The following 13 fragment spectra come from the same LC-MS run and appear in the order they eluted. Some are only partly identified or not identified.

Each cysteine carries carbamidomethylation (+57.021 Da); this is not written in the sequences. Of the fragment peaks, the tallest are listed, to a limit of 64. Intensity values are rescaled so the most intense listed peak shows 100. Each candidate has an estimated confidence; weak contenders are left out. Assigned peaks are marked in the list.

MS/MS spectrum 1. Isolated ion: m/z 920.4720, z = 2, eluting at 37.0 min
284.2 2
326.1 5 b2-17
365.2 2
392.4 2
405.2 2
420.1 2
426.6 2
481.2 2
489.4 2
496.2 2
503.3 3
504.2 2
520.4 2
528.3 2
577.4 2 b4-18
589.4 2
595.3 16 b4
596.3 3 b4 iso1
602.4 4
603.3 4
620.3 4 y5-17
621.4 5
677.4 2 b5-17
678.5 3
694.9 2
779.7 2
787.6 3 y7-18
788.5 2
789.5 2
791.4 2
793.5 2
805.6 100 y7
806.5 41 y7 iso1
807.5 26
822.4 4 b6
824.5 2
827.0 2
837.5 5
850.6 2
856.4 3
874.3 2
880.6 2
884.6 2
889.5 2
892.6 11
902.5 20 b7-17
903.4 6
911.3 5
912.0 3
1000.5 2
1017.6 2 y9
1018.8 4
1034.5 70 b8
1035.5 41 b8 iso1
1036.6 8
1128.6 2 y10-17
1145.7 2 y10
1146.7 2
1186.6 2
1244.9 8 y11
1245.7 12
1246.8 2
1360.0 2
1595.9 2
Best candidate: WRHDVQPDPALTTFR selected as M+1
Probability: 90%
Competing matches: -

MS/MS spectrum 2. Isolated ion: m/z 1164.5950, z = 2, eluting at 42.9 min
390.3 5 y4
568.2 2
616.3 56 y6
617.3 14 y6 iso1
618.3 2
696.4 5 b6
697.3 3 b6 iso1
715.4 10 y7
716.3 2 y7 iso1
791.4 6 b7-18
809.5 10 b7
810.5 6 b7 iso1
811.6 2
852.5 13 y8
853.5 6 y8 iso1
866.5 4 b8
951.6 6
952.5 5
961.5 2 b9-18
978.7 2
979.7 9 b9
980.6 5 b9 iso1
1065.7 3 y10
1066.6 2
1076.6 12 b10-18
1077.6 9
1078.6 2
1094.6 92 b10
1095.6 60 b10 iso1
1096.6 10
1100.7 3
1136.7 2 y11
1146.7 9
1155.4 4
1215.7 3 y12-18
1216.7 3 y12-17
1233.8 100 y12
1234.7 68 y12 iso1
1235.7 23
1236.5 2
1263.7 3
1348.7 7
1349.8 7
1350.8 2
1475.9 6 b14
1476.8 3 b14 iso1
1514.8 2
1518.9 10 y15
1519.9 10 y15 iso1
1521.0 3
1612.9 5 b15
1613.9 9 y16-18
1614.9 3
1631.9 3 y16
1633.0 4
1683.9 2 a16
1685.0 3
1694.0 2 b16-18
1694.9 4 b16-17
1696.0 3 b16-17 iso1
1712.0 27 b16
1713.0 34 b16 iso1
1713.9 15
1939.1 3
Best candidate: HTVTEQLGLDPANVHVPEGSAR selected as M+1
Probability: 99%
Competing matches: -

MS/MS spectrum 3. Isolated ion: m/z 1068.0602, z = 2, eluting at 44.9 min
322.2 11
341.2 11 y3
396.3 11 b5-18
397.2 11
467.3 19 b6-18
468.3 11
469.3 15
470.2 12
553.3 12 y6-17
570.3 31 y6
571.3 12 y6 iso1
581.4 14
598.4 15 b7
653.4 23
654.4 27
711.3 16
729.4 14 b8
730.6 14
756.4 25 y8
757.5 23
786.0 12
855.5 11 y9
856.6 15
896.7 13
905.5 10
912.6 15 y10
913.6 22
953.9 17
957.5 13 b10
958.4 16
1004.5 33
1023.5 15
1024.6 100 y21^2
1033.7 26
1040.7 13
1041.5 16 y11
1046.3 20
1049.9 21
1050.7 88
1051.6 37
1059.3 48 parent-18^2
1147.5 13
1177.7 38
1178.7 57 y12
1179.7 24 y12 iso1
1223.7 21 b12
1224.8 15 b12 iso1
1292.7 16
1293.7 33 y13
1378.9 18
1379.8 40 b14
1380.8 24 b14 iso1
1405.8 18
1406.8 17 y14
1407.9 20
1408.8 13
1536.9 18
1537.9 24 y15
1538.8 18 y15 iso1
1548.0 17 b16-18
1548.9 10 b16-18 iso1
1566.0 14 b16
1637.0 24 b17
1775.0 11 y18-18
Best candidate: SAALAALMLDHQ(deam)GVSVAGTHGK
Probability: 45%
Competing matches: SAALAALMLDHQGVSVAGTHGK selected as M+1 (confidence 45%)

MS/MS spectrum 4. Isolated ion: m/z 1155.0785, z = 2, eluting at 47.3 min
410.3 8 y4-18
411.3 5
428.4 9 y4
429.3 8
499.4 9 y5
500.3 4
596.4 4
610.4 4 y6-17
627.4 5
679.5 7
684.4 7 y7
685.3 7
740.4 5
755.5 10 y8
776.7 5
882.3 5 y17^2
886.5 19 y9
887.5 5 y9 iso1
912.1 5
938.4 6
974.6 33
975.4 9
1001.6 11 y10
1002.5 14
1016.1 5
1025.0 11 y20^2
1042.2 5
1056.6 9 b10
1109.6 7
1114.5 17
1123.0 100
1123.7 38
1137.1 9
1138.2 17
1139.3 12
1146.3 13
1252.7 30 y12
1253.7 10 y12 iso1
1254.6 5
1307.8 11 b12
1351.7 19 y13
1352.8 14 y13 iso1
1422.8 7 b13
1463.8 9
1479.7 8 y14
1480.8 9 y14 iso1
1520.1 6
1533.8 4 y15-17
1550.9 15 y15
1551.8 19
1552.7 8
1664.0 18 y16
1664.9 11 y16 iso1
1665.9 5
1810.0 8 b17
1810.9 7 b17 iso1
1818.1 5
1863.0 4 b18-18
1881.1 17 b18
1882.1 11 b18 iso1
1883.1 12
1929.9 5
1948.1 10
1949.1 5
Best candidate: M(ox)LTPSVIAQVNHDMAGQAPSPK selected as M+1
Probability: 95%
Competing matches: -

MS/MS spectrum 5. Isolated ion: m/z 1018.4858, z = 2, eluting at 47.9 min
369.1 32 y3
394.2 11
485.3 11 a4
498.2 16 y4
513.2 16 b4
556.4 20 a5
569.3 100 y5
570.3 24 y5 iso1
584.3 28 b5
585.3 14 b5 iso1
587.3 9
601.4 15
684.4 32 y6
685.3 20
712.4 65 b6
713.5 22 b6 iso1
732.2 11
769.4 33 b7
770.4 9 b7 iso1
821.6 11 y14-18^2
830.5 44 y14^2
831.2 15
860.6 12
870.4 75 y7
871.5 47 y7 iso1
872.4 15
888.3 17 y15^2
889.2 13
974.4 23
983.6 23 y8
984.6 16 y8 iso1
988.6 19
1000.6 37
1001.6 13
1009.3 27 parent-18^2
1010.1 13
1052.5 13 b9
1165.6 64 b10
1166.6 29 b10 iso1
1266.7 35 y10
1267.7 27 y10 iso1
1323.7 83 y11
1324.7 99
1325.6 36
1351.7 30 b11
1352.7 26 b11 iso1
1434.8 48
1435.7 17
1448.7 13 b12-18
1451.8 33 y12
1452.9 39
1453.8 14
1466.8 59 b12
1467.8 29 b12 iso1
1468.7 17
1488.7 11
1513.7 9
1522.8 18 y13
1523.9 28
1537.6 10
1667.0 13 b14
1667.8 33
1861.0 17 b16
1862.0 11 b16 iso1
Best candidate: FIDHAQGPWIWDAEGHR selected as M+1
Probability: 99%
Competing matches: -

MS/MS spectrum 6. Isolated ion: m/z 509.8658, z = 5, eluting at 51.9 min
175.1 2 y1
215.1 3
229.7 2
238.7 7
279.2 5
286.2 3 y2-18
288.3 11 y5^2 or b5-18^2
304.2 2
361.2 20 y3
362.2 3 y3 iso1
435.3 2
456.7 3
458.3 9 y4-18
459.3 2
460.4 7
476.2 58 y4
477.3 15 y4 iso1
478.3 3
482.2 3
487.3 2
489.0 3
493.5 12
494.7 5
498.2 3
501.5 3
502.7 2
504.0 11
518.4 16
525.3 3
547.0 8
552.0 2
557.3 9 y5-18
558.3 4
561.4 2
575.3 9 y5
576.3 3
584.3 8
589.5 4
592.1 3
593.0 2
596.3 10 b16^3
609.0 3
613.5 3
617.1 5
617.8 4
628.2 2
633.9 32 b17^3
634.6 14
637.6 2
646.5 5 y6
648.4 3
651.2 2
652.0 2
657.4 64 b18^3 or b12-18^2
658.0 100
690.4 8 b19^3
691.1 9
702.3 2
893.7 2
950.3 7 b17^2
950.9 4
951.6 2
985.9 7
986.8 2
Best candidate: AHLDRIEQVDGPVHAFLAVDGER selected as M+1
Probability: 99%
Competing matches: -

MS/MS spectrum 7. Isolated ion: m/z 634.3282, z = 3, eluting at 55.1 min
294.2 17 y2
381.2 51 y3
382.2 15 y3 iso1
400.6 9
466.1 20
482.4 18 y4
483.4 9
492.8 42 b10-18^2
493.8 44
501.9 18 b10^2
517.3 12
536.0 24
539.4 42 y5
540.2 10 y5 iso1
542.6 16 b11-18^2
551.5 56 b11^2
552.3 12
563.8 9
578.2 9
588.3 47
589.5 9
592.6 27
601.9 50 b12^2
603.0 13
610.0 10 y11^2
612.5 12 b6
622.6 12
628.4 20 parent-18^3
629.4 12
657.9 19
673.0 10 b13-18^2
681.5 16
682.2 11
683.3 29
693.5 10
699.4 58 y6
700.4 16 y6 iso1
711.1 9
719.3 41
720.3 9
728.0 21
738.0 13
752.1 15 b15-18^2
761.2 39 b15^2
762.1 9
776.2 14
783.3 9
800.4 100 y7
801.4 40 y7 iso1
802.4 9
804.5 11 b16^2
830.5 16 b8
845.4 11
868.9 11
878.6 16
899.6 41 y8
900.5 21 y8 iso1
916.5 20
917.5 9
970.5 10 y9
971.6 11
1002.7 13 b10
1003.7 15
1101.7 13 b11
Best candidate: RGVLAN(deam)AFTAVTCGTSFK
Probability: 90%
Competing matches: -

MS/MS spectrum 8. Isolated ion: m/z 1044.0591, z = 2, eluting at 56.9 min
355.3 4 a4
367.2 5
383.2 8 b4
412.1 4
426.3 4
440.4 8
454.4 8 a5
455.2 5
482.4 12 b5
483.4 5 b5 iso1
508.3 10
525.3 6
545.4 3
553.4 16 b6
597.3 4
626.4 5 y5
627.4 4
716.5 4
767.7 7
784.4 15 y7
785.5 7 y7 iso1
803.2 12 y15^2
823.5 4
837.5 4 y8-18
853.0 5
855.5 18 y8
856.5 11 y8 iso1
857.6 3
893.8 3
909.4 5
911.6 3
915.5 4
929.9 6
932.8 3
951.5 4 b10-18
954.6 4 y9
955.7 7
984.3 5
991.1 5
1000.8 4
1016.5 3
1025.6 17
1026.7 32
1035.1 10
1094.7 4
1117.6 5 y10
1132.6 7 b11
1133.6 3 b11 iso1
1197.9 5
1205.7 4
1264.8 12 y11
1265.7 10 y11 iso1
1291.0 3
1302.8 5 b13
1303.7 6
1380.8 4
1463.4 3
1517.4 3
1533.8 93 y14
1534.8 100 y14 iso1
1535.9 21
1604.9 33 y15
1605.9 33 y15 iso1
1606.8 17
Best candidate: LGVLVAPGDFYVAGTSQHVR selected as M+1
Probability: 90%
Competing matches: LGVLVAPGDFYVAGTSQ(deam)HVR (confidence 10%)

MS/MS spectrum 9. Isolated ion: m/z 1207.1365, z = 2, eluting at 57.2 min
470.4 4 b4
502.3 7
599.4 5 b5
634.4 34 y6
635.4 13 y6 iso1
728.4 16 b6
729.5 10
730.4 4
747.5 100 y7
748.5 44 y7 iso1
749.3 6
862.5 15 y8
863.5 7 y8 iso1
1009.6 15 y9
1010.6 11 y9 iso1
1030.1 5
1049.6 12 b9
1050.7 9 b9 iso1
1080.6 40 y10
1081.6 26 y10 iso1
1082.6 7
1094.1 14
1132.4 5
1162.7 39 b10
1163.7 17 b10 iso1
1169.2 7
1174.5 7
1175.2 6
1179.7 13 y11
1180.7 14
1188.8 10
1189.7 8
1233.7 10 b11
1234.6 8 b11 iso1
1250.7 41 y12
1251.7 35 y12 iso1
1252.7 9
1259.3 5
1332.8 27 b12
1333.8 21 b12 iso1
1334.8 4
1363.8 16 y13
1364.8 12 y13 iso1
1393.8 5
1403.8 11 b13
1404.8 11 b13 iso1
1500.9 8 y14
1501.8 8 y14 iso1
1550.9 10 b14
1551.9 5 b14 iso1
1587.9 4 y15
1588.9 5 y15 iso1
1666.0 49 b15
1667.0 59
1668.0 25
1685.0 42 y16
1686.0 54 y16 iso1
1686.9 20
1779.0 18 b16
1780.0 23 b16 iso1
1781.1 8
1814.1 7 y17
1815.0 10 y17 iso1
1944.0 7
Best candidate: LIKDEEPSHIAVAFDLPGGTFR selected as M+1
Probability: 99%
Competing matches: -

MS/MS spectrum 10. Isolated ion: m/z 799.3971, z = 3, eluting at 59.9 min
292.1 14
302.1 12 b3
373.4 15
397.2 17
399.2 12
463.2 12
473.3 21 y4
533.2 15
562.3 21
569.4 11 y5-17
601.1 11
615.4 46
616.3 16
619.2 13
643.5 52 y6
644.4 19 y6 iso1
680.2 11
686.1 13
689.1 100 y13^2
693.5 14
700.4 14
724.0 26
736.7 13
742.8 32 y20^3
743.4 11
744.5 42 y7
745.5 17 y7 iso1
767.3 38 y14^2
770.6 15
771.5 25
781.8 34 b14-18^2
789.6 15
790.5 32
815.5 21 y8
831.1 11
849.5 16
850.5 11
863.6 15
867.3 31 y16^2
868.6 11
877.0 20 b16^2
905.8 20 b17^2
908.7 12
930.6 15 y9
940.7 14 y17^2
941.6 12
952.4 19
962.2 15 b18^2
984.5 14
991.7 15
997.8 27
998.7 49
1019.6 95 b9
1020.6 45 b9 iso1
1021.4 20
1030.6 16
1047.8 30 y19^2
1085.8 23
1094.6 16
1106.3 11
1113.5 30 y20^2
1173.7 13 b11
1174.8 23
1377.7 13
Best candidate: AVMVDFEARPGEYDATGLNLAR selected as M+1
Probability: 95%
Competing matches: -

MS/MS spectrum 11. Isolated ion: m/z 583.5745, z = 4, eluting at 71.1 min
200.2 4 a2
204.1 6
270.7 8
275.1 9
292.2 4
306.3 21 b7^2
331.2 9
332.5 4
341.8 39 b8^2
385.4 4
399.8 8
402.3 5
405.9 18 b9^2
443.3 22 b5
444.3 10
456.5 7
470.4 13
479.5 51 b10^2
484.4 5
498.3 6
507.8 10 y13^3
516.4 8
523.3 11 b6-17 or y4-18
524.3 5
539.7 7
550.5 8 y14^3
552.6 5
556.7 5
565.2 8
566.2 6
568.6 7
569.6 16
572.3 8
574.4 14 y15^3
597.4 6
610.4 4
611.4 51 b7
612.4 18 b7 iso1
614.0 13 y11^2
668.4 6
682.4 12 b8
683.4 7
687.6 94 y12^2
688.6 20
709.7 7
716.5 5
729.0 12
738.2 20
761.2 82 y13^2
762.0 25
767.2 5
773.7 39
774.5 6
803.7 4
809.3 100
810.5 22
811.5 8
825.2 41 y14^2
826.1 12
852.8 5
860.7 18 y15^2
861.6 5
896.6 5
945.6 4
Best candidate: RATGGPAAQFFDSLLGLSLRPR selected as M+1
Probability: 98%
Competing matches: -

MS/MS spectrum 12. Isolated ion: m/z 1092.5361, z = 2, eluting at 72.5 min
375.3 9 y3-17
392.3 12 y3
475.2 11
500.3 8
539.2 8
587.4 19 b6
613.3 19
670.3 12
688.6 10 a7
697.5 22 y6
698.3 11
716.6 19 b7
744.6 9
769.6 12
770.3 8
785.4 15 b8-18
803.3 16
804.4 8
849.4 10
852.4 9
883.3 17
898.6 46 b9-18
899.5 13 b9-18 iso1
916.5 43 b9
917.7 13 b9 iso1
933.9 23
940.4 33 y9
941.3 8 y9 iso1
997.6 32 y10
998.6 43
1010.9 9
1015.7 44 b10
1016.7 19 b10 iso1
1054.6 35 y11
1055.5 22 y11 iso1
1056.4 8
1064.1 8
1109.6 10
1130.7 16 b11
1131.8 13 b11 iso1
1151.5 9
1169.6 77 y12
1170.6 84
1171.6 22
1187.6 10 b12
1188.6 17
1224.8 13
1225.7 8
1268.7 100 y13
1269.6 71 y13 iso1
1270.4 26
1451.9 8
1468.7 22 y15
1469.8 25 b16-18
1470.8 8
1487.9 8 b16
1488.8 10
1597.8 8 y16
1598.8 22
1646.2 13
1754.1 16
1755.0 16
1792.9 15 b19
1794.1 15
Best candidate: VFAIGVESIVN(deam)GGGADSAFNMK
Probability: 98%
Competing matches: -

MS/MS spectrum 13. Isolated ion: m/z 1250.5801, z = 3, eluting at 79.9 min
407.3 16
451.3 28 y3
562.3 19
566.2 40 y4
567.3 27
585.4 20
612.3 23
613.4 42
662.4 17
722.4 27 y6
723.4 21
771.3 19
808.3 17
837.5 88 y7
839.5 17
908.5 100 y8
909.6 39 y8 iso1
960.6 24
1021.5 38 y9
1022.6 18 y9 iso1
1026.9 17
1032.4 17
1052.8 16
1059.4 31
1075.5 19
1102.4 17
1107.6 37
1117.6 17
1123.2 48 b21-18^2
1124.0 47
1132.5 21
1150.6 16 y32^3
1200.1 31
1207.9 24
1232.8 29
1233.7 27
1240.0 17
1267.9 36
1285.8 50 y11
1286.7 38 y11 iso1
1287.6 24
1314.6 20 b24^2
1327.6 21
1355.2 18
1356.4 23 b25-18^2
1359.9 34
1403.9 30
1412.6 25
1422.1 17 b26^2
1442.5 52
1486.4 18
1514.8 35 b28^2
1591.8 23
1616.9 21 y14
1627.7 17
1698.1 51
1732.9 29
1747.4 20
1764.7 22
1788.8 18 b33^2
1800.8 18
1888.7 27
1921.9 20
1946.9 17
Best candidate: WN(deam)SISISGYHMQEAGATADIEMAYTLADGVDYIR
Probability: 40%
Competing matches: WNSISISGYHMQ(deam)EAGATADIEMAYTLADGVDYIR (confidence 25%); WNSISISGYHMQEAGATADIEMAYTLADGVDYIR selected as M+1 (confidence 5%)

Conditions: The specimen is from Cutibacterium granulosum DSM 20700. The peptides result from digestion with trypsin. MS2 spectra: CID, acquired on Orbitrap Fusion Lumos. Fragment m/z values are accurate only to about 0.5.